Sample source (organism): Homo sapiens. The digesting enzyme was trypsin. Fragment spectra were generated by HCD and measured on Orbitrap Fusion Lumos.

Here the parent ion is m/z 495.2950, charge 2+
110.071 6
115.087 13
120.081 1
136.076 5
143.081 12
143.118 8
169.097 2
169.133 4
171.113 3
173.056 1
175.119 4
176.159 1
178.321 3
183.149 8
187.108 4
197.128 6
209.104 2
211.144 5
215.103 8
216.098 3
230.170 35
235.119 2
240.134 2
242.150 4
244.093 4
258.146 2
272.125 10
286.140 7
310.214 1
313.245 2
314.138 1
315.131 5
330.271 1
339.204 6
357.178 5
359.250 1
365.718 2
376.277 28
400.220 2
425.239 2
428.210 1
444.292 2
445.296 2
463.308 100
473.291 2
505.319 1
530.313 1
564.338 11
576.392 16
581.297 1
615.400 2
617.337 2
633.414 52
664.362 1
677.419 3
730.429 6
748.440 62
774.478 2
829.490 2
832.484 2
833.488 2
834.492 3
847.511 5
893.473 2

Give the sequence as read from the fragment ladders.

Precursor m/z 495.2950 at 2+ works out to 988.575 Da neutral mass.

y series, read from the C-terminus, starting from water plus a proton (19.018):
y1 376.277: +357.259 = K(+229.16)
y2 463.308: +87.031 = S
y3 576.392: +113.084 = L/I
y4 633.414: +57.022 = G
y5 748.440: +115.026 = D
y6 847.511: +99.071 = V
From the end of the y ladder to the whole peptide (MH+): 142.07 = tentatively A + A

b ions: N-terminus first, starting mass one proton (1.007):
b2 143.081: +142.074 = tentatively A + A
b3 242.150: +99.069 = V
b4 357.178: +115.028 = D

Combined: [142.074 Da]VDGLSK(+229.16). These steps give only the mass of each gap. I and L are not distinguished.

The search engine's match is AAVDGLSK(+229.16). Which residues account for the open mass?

142.074 = AA (calculated 142.074)
The whole peptide comes to 988.576 Da, against 988.575 measured.

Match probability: 99%
Peaks accounted for: {"115.087": "a2", "143.081": "b2", "143.118": "AV-CO internal", "171.113": "AV internal", "173.056": "DG internal", "187.108": "VD-CO internal", "215.103": "VD internal", "230.170": "cleaved tag", "240.134": "GLS-H2O internal", "242.150": "b3", "258.146": "GLS internal", "272.125": "VDG internal", "286.140": "AVD internal", "357.178": "b4", "359.250": "y1-NH3", "365.718": "y5-H2O++", "376.277": "y1", "445.296": "y2-H2O", "463.308": "y2", "576.392": "y3", "615.400": "y4-H2O", "633.414": "y4", "730.429": "y5-H2O", "748.440": "y5", "829.490": "y6-H2O", "847.511": "y6"}